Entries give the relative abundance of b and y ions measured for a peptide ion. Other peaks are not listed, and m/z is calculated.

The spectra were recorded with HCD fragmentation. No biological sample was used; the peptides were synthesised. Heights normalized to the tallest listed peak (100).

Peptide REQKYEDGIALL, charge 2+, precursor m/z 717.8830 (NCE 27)
[132.10, 3] [y1] [245.19, 18] [y2] [316.22, 5] [y3]
[414.21, 10] [b3] [417.71, 3] [b6^2+] [475.22, 8] [b7^2+]
[486.33, 2] [y5] [503.73, 5] [b8^2+] [542.30, 9] [b4]
[560.28, 37] [b9^2+] [595.79, 100] [b10^2+] [652.34, 80] [b11^2+]
[705.37, 8] [b5] [834.41, 16] [b6] [949.44, 21] [b7]
[1006.46, 7] [b8] [1119.54, 24] [b9] [1190.58, 30] [b10]
[1303.66, 2] [b11]

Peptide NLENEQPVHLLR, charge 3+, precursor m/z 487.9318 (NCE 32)
[175.12, 10] [y1] [228.13, 13] [b2] [269.68, 9] [y4^2+]
[288.20, 8] [y2] [357.18, 5] [b3] [367.74, 21] [y6^2+]
[401.29, 14] [y3] [496.29, 3] [y8^2+] [538.35, 31] [y4]
[553.31, 5] [y9^2+] [617.83, 4] [y10^2+] [637.41, 8] [y5]
[734.47, 100] [y6] [862.53, 13] [y7] [991.57, 8] [y8]

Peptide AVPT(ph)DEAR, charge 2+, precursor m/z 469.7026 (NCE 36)
[171.11, 29] [b2] [175.12, 37] [y1] [246.16, 91] [y2]
[375.20, 100] [y3] [384.65, 83] [y6^2+] [490.23, 76] [y4]
[768.29, 3] [y6]

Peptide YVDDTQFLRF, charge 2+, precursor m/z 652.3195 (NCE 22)
[166.09, 1] [y1] [263.14, 39] [b2] [322.19, 14] [y2]
[378.17, 8] [b3] [435.27, 7] [y3] [493.19, 6] [b4]
[569.78, 18] [b9^2+] [570.79, 2] [y9^2+] [582.34, 13] [y4]
[594.24, 4] [b5] [710.40, 10] [y5] [722.30, 4] [b6]
[811.45, 12] [y6] [869.37, 2] [b7] [926.47, 12] [y7]
[982.45, 4] [b8] [1041.50, 100] [y8] [1140.57, 7] [y9]

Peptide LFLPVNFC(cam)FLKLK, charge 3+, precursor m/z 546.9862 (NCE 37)
[147.11, 28] [y1] [260.20, 24] [y2] [261.16, 100] [b2]
[388.29, 27] [y3] [501.38, 15] [y4] [535.30, 13] [y8^2+]
[584.83, 9] [y9^2+] [633.36, 42] [y10^2+] [648.44, 23] [y5]
[689.90, 7] [y11^2+] [690.38, 8] [b11^2+] [808.47, 22] [y6]
[955.54, 18] [y7] [1069.59, 56] [y8] [1168.65, 26] [y9]
[1265.71, 15] [y10]

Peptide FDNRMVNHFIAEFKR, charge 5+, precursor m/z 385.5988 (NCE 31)
[152.11, 2] [y2^2+] [175.12, 88] [y1] [225.64, 100] [y3^2+]
[263.10, 4] [b2] [303.21, 74] [y2] [325.68, 16] [y5^2+]
[349.86, 13] [y8^3+] [382.23, 14] [y6^2+] [450.28, 59] [y3]
[455.76, 13] [y7^2+] [507.73, 46] [b8^2+] [524.29, 13] [y8^2+]
[579.32, 36] [y4] [650.36, 77] [y5] [763.45, 22] [y6]
[877.40, 9] [b7] [910.51, 12] [y7] [1014.46, 3] [b8]

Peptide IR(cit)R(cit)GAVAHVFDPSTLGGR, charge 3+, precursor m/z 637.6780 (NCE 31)
[175.12, 2] [y1] [271.18, 21] [b2] [289.16, 6] [y3]
[344.19, 12] [y7^2+] [402.25, 6] [y4] [428.26, 2] [b3]
[432.25, 5] [b8^2+] [503.29, 6] [y5] [590.33, 7] [y6]
[593.30, 20] [y11^2+] [628.82, 10] [y12^2+] [678.36, 8] [y13^2+]
[687.38, 100] [y7] [713.88, 7] [y14^2+] [742.39, 73] [y15^2+]
[802.41, 17] [y8] [820.93, 20] [y16^2+] [899.47, 2] [y17^2+]
[949.47, 46] [y9] [1048.54, 20] [y10] [1185.60, 9] [y11]
[1256.64, 5] [y12]

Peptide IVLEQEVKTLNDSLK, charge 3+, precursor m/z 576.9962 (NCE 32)
[147.11, 10] [y1] [213.16, 26] [b2] [260.20, 4] [y2]
[326.24, 1] [b3] [347.23, 8] [y3] [459.77, 1] [y8^2+]
[462.26, 2] [y4] [509.30, 1] [y9^2+] [573.82, 1] [y10^2+]
[576.30, 5] [y5] [637.85, 15] [y11^2+] [689.38, 4] [y6]
[702.37, 20] [y12^2+] [758.91, 100] [y13^2+] [790.43, 15] [y7]
[808.45, 28] [y14^2+] [918.53, 13] [y8] [939.55, 3] [b8]
[1017.59, 7] [y9] [1146.64, 5] [y10] [1274.70, 2] [y11]

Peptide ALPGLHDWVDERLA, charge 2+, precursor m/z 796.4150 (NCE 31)
[185.13, 2] [b2] [339.20, 3] [b4] [359.24, 2] [y3]
[452.29, 1] [b5] [488.28, 7] [y4] [570.78, 14] [y9^2+]
[589.35, 1] [b6] [603.31, 3] [y5] [627.32, 3] [y10^2+]
[655.83, 5] [y11^2+] [695.35, 5] [b12^2+] [702.38, 4] [y6]
[704.35, 100] [y12^2+] [760.90, 3] [y13^2+] [888.46, 11] [y7]
[1003.48, 13] [y8] [1104.55, 1] [b10] [1140.54, 9] [y9]
[1233.59, 1] [b11] [1310.65, 3] [y11] [1407.70, 4] [y12]

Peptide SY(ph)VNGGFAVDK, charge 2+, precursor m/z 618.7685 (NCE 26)
[147.11, 6] [y1] [262.14, 22] [y2] [331.07, 100] [b2]
[361.21, 9] [y3] [430.14, 32] [b3] [432.25, 11] [y4]
[544.18, 11] [b4] [575.25, 2] [y10^2+] [579.31, 5] [y5]
[601.20, 2] [b5] [636.34, 9] [y6] [658.22, 2] [b6]
[693.36, 36] [y7] [805.29, 2] [b7] [807.40, 65] [y8]
[876.33, 4] [b8] [906.47, 62] [y9] [975.40, 3] [b9]
[1090.42, 2] [b10] [1149.50, 3] [y10]

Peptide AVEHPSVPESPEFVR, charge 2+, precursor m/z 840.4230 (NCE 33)
[171.11, 4] [b2] [175.12, 6] [y1] [300.16, 2] [b3]
[409.21, 29] [b8^2+] [421.26, 5] [y3] [437.21, 42] [b4]
[480.74, 2] [y8^2+] [534.27, 2] [b5] [621.30, 5] [b6]
[622.32, 4] [y11^2+] [647.35, 4] [y5] [690.85, 10] [y12^2+]
[720.37, 15] [b7] [734.38, 11] [y6] [755.37, 2] [y13^2+]
[863.43, 1] [y7] [946.46, 1] [b9] [960.48, 51] [y8]
[1033.49, 1] [b10] [1059.55, 5] [y9] [1146.58, 11] [y10]
[1243.63, 100] [y11] [1259.59, 1] [b12] [1380.69, 3] [y12]

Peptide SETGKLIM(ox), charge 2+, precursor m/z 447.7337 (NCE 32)
[166.05, 86] [y1] [217.08, 86] [b2] [279.14, 34] [y2]
[318.13, 5] [b3] [339.70, 3] [y6^2+] [392.22, 19] [y3]
[503.25, 5] [b5] [520.32, 11] [y4] [577.34, 43] [y5]
[616.33, 12] [b6] [678.39, 100] [y6] [729.41, 3] [b7]

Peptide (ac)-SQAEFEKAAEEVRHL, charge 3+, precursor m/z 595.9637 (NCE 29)
[132.10, 1] [y1] [258.11, 11] [b2] [262.67, 3] [y4^2+]
[269.16, 4] [y2] [327.19, 4] [y5^2+] [329.15, 16] [b3]
[391.71, 3] [y6^2+] [425.26, 6] [y3] [427.23, 4] [y7^2+]
[431.70, 4] [b7^2+] [458.19, 5] [b4] [462.75, 3] [y8^2+]
[467.22, 2] [b8^2+] [524.33, 9] [y4] [526.80, 9] [y9^2+]
[591.32, 10] [y10^2+] [653.37, 12] [y5] [664.85, 44] [y11^2+]
[729.37, 54] [y12^2+] [734.30, 2] [b6] [759.37, 2] [b13^2+]
[764.89, 100] [y13^2+] [782.42, 12] [y6] [827.89, 7] [b14^2+]
[828.92, 11] [y14^2+] [853.45, 10] [y7] [924.49, 11] [y8]
[933.43, 4] [b8] [1004.47, 2] [b9] [1052.58, 2] [y9]